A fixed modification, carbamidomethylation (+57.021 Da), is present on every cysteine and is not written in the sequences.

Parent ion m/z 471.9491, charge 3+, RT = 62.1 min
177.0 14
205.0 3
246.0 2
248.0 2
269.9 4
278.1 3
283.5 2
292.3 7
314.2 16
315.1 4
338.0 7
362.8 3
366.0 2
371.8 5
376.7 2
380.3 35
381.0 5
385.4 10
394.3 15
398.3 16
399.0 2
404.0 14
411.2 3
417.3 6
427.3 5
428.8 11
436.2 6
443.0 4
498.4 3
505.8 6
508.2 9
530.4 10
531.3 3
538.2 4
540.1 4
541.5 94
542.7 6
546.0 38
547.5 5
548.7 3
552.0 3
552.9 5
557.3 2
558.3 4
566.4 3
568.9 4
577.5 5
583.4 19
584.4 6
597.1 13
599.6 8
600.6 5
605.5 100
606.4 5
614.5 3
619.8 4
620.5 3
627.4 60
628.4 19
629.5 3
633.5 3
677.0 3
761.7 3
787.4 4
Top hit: GFKARNLPIRIE
Probability correct: 99%
Other possibilities: nothing close
Modified residues: none
Mass error: +0.2 ppm
Share of listed intensity explained: 54%
Cleavages seen: 5 of 11
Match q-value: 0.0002
Protein match: Hexokinase-2 (hxk2, P50521)
Species: Schizosaccharomyces pombe
Observed mass: 1412.825 Da
Peak annotations: 177.0 [a2]; 205.0 [b2]; 314.2 [y5++]; 385.4 [b7-H2O++ or b10+++]; 394.3 [b7++]; 404.0 [y10+++ or b4]; 417.3 [y3]; 530.4 [y4]; 531.3 [y4 13C]; 541.5 [y9++]; 605.5 [y10++]; 627.4 [y5]; 628.4 [y5 13C]; 787.4 [b7]

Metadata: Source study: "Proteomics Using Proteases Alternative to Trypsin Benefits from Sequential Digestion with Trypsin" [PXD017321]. Organism: Schizosaccharomyces pombe OY26. Sample details: strain: oy26; material: whole cell lysate; extract: in-gel digest with GluC. The digestion used Glu-C. The instrument in this experiment was LTQ Orbitrap Elite; ions were fragmented by CID. The fragment scans are low resolution (about ±0.5 m/z).